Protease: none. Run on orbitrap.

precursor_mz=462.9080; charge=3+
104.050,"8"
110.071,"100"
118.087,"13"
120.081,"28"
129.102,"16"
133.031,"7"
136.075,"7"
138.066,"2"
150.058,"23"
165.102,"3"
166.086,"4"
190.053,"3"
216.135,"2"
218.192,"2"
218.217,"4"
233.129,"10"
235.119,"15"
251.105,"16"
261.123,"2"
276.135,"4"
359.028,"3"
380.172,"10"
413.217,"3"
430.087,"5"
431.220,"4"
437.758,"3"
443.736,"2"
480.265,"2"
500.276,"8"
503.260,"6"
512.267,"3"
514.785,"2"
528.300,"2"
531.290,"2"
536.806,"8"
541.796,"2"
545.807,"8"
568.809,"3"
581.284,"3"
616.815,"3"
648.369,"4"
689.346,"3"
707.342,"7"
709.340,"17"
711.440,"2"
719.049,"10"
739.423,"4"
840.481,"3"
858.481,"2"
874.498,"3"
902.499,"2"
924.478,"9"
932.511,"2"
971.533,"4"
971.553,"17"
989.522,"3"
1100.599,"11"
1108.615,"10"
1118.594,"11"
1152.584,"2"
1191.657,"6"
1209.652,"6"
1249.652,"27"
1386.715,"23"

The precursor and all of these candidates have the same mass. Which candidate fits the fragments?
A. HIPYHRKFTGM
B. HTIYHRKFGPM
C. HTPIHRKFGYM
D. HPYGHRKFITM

Answer: D
Matching the b and y ions to the spectrum gives 3 for A, 2 for B, 2 for C and 9 for D.

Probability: 99%
Peak annotations: {"immonium M": 104.05, "immonium H": 110.07, "immonium F": 120.08, "immonium Y": 136.08, "y1": 150.06, "int(PY-CO)": 233.13, "b2": 235.12, "y2": 251.11, "int(PY)": 261.12, "b3-H2O": 380.17, "b8-H2O^2": 503.26, "b8^2": 512.27, "b9^2": 568.81, "y10-NH3^2": 616.82, "y7": 932.51, "y8-H2O": 971.53, "y8": 989.52, "b9-H2O": 1118.59, "y9": 1152.58, "y10": 1249.65, "parent": 1386.72}